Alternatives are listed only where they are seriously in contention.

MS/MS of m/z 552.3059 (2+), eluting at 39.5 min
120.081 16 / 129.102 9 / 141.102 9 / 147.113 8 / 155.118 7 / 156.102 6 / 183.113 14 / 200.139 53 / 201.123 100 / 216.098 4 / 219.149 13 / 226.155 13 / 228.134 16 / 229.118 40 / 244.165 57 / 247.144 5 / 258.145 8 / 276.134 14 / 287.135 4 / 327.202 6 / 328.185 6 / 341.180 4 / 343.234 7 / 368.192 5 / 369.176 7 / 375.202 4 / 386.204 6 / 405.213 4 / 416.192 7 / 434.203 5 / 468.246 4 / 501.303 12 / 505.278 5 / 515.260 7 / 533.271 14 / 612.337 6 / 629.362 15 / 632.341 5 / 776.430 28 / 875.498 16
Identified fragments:
147.113: y1
244.165: y2
343.234: y3
501.303: y5
629.362: y6
776.430: y7
875.498: y8
229.118: b2
328.185: b3
129.102: y1-H2O
226.155: y2-H2O
612.337: y6-NH3
201.123: a2
216.098: int(QS)
219.149: int(VF-CO)
247.144: int(VF)
258.145: int(SAV)
276.134: int(FQ)
287.135: int(QSA)
375.202: int(VFQ)
386.204: int(QSAV)
434.203: int(FQSA)
120.081: Imm-F
Matches:
- N[Deamidated]IVFQSAVPK (99%)
Modifications: deamidation on N1 | Elemental formula: C51H82N12O15 | Bonds covered: 7 of 9 | Organism: Homo sapiens | Measured neutral mass: 1102.597 Da | Order taken from the database: N1-I2, S6-A7

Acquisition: The material is from Homo sapiens. The sample was digested using trypsin. The fragments were produced by HCD.